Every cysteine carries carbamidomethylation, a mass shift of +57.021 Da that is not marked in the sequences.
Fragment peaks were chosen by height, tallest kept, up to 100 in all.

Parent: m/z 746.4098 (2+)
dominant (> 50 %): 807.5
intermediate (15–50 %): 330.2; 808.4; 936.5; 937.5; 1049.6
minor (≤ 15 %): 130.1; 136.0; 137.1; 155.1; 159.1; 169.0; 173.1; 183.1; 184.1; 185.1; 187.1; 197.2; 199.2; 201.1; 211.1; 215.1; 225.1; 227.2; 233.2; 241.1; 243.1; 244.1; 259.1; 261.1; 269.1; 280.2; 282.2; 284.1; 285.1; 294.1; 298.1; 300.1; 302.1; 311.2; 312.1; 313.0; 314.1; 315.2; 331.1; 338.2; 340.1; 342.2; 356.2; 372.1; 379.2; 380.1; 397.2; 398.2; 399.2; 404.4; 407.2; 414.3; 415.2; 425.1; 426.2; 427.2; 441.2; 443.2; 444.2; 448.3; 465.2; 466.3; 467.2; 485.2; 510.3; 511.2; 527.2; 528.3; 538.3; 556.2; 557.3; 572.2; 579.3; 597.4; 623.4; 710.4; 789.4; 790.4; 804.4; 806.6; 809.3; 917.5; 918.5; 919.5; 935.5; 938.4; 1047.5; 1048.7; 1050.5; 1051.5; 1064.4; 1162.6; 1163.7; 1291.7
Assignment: EAELLEPLMPAIR(+10.01)
How sure: 99%
Calculated mass: 1490.8042 Da; Error: +0.6 ppm; Protein's organism: Homo sapiens; Measured neutral mass: 1490.805 Da; Stretches of unproven order: E1-A2, P10-I12
Peak assignments: 807.5 (y(7)); 936.5 (y(8)); 808.4 (y(7) iso1); 1049.6 (y(9)); 330.2 (b(3)); 937.5 (y(8) iso1); 466.3 (y(4)); 1050.5 (y(9) iso1); 312.1 (b(3)-H2O); 201.1 (b(2)); 183.1 (b(2)-H2O); 443.2 (b(4)); 1162.6 (y(10)); 425.1 (b(4)-H2O); 185.1 (y(1)); 448.3 (y(4)-H2O); 918.5 (y(8)-H2O); 173.1 (a(2)); 597.4 (y(5)); 1163.7 (y(10) iso1); 528.3 (a(5)); 467.2 (y(4) iso1); 789.4 (y(7)-H2O); 556.2 (b(5)); 415.2 (a(4)); 710.4 (y(6)); 404.4 (y(7)++); 426.2 (b(4)-H2O iso1); 444.2 (b(4) iso1); 557.3 (b(5) iso1)

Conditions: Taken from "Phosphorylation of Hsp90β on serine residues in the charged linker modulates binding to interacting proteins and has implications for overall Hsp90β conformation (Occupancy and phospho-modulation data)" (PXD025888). Derived from Homo sapiens. The instrument used was Orbitrap Fusion. Fragment tolerance: 0.5 m/z.